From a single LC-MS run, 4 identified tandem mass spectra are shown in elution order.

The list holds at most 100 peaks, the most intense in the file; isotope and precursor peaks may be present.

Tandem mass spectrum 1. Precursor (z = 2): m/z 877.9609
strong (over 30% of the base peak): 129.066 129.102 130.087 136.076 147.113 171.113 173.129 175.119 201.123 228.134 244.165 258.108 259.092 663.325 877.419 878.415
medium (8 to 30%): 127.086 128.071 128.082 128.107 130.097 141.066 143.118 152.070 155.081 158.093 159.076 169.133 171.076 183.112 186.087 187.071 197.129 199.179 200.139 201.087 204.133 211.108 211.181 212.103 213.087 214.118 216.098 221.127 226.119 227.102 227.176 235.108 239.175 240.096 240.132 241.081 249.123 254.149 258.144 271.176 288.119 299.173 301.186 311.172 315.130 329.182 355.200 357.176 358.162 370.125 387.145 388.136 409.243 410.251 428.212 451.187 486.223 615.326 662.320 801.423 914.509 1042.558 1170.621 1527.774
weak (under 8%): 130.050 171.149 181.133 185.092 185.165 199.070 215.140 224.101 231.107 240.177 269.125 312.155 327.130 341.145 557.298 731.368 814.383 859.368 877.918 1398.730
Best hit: VQEEVQQISVELEPK
Conf.: confident
Close rivals: none
Calculated monoisotopic mass: 1753.9098 Da
Precursor mass error: -1.5 ppm
Organism: Taeniopygia guttata
Peak assignments: 129.10 y1-18, 130.09 y1-17, 147.11 y1, 200.14 a2, 211.11 b2-17, 228.13 b2, 244.17 y2, 329.18 a3, 355.20 y3-18, 357.18 b3, 387.15 QEE internal, 486.22 b4, 615.33 y5, 801.42 y7, 914.51 y8, 1042.56 y9, 1170.62 y10, 1398.73 y12, 1527.77 y13

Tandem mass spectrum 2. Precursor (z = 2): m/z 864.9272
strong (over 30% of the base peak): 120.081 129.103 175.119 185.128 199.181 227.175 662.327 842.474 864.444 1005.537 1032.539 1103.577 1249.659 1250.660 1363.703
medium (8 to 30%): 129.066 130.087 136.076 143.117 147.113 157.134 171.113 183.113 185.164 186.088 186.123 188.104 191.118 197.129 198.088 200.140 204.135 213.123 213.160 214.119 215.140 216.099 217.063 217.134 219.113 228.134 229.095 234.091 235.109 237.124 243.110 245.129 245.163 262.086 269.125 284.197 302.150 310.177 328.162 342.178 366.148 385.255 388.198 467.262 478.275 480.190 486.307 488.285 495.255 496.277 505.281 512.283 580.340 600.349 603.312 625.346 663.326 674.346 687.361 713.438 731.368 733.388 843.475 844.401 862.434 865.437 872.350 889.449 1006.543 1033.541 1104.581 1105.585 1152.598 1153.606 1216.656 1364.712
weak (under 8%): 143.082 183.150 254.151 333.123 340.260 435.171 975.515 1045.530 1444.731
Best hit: FAM(+15.99)NPFYELNTPIR
Conf.: confident
Close rivals: none
Calculated monoisotopic mass: 1727.8341 Da
Precursor mass error: +3.3 ppm
Peak assignments: 120.08 imm. F, 136.08 imm. Y, 175.12 y1, 191.12 a2, 219.11 b2, 302.15 b3-64, 333.12 AM(+15.99)N internal, 366.15 b3, 385.26 y3, 480.19 b4, 486.31 y4, 600.35 y5, 713.44 y6, 842.47 y7, 843.48 y7 iso1, 1005.54 y8, 1006.54 y8 iso1, 1152.60 y9, 1153.61 y9 iso1, 1249.66 y10, 1250.66 y10 iso1, 1363.70 y11, 1364.71 y11 iso1
Likely co-fragmented peptide: LAVNNIAGIEEVNMIK/2 at m/z 864.47, with 147.11 y1, 185.13 b2, 284.20 b3, 505.28 y4, 512.28 b5, 733.39 y6, 862.43 y7, 975.52 y8, 1032.54 y9, 1103.58 y10, 1216.66 y11

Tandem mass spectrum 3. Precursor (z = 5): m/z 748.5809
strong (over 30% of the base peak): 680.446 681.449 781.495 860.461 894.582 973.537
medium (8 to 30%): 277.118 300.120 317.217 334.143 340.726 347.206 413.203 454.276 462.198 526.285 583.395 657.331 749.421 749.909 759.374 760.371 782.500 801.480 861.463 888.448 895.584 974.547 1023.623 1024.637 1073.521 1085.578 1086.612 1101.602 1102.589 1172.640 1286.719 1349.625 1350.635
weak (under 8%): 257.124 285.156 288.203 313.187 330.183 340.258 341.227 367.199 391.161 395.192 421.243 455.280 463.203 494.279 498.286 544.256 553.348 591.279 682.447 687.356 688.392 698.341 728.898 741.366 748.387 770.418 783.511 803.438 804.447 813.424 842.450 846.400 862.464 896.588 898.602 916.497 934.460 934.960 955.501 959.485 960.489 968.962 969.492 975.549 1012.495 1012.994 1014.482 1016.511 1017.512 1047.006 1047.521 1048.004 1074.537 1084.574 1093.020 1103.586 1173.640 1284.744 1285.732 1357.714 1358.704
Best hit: GVAFFPLHIGDHVFIEEDC(+57.02)VVNAAQIGSYVHIGK
Conf.: probable
Close rivals: none
Calculated monoisotopic mass: 3737.8664 Da
Precursor mass error: +0.4 ppm
Peak assignments: 257.12 NAA internal, 285.16 VNA internal, 313.19 VVN internal, 317.22 y3, 454.28 y4, 455.28 y4 iso1, 553.35 y5, 728.90 y14(2+), 803.44 y7, 804.45 y7 iso1, 842.45 y8-18, 860.46 y8, 861.46 y8 iso1, 862.46 y8 iso2, 973.54 y9, 974.55 y9 iso1, 975.55 y9 iso2, 1012.50 b18(2+), 1012.99 b18(2+) iso1, 1084.57 y10-17, 1085.58 y10-17 iso1, 1093.02 y20-17(2+), 1101.60 y10, 1172.64 y11, 1173.64 y11 iso1, 1357.71 y13

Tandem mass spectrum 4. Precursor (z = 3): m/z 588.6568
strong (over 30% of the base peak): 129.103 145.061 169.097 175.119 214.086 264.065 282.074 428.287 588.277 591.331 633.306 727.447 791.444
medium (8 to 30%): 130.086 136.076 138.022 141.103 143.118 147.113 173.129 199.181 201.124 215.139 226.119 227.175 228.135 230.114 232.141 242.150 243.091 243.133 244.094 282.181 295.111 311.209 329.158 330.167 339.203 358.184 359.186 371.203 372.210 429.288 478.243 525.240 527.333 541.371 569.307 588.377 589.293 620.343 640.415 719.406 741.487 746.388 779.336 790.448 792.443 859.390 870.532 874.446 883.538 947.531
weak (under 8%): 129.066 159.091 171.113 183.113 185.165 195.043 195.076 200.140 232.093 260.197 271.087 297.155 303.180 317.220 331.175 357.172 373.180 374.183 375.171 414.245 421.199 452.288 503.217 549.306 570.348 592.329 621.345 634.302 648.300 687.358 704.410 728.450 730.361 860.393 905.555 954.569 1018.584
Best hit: FM(+15.99)PAGLIAGVSLLM(+15.99)VGR
Conf.: confident
Close rivals: none
Calculated monoisotopic mass: 1762.9474 Da
Precursor mass error: +0.7 ppm
Organism: Taeniopygia guttata
Peak assignments: 175.12 y1, 232.14 y2, 295.11 b2, 414.25 y4-64, 478.24 y4, 527.33 y5-64, 569.31 b6-64, 591.33 y5, 592.33 y5 iso1, 633.31 b6, 640.42 y6-64, 704.41 y6, 727.45 y7-64, 728.45 y7-64 iso1, 746.39 b7, 791.44 y7, 792.44 y7 iso1, 874.45 b9, 883.54 y9-64, 947.53 y9, 954.57 y10-64
Likely co-fragmented peptide: LEEMINELAVAMTAVK/3 at m/z 587.97, with 147.11 y1, 243.13 b2, 317.22 y3, 503.22 b4, 549.31 y5, 620.34 y6, 790.45 y8, 859.39 b7

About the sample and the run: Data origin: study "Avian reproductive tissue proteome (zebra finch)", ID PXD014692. Organism of origin: Taeniopygia guttata. The study characterises the germline-restricted chromosome (GRC) of the zebra finch and tests whether GRC-linked gene paralogs are translated. Testes from seven males and ovaries from two females were analysed by gel-fractionated shotgun proteomics, searching for peptides specific to GRC-linked versus autosomal paralogs. Conditions of this sample: run type: fraction series; extract: RIPA buffer protein extract, SDS-PAGE in-gel tryptic digest. Proteins were digested with trypsin. Tandem mass spectra were obtained on Q Exactive by means of HCD fragmentation.